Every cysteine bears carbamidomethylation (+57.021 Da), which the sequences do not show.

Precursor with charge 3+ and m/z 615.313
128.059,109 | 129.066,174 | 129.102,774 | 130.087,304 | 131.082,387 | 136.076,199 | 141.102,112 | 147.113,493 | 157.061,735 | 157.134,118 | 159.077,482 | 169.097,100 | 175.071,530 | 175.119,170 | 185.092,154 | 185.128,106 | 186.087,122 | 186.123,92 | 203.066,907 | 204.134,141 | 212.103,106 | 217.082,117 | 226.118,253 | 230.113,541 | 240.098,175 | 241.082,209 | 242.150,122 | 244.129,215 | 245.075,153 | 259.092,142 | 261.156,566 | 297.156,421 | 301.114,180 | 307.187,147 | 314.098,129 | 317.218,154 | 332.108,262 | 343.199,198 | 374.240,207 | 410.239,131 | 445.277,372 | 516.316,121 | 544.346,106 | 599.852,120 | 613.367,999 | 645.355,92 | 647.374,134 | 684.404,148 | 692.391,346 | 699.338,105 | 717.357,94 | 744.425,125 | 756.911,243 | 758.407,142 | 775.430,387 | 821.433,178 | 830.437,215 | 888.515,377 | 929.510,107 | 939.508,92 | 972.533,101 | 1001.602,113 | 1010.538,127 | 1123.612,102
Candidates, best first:
  SDEEGQALRGDAAVALNK	99%
Mods: none; Order taken from the database: S1-D2, G5-Q6, A7-A13
Peak identities:
m/z 147.11: y1
m/z 261.16: y2
m/z 131.08: y2++
m/z 374.24: y3
m/z 445.28: y4
m/z 544.35: y5
m/z 599.85: y12++
m/z 692.39: y14++
m/z 756.91: y15++
m/z 821.43: y16++
m/z 203.07: b2
m/z 332.11: b3
m/z 129.10: y1-H2O
m/z 130.09: y1-NH3
m/z 244.13: y2-NH3
m/z 314.10: b3-H2O
m/z 175.07: a2
m/z 242.15: internal AAV

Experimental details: The specimen is from Homo sapiens. Conditions of this sample: material: cell line; strain: COV318. Proteolysis was carried out with trypsin. Note that fragmentation was by HCD.